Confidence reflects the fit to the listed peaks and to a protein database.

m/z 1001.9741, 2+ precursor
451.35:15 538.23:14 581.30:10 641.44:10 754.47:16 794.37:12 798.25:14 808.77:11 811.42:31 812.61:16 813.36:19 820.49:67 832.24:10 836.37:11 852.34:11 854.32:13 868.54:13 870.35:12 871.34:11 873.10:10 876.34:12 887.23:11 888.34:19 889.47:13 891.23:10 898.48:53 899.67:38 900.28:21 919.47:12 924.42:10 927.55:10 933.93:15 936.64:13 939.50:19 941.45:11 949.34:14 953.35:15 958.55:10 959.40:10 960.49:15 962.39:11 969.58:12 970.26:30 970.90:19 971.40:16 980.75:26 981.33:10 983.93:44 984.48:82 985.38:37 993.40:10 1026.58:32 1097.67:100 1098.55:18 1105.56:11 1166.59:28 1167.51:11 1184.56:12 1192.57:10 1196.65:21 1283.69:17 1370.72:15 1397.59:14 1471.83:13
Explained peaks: y1 +K[TMTpro] at 451.35, y2 +S at 538.23, y4 +SE at 754.47, y5 +G at 811.42, y6 +S at 898.48, y7 +Q at 1026.58, y8 +A at 1097.67, y9 +V at 1196.65, y10 +S at 1283.69, y11 +S at 1370.72, y12 +T at 1471.83, y16(2+) at 958.55, b11 at 1105.56, b12 +S at 1192.57, b9-18 at 888.34, b10-17 at 960.49, y5 iso1 at 812.61, b9-18 iso1 at 889.47, y6 iso1 at 899.67, y8 iso1 at 1098.55
Suggested sequence: SNNSETSSVAQSGSESK[TMTpro]
P(correct): 99%
Chemical formula: C72[13C]7H132N22[15N]2O36; Calculated monoisotopic mass: 2001.9412 Da; Matched intensity: 38%; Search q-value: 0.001

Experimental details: Sample from Homo sapiens. Conditions of this sample: strain: Ramos; material: cells; extract: streptavidin enrichment of probe-labelled proteins (protein-directed ABPP); method: TMT multiplex, MS3, Orbitrap; multiplexed conditions: DMSO or competitors FWG-1A, FWG-1B, FWG-2A, FWG-2B (50 µM, 3 h) followed by alkyne probes FWG-3A, FWG-3B, FWG-4A, FWG-4B (10 µM, 1 h); fraction: 02. Proteins were digested with trypsin. Method used for fragmentation: CID. Expect fragment mass errors of up to 0.5 m/z.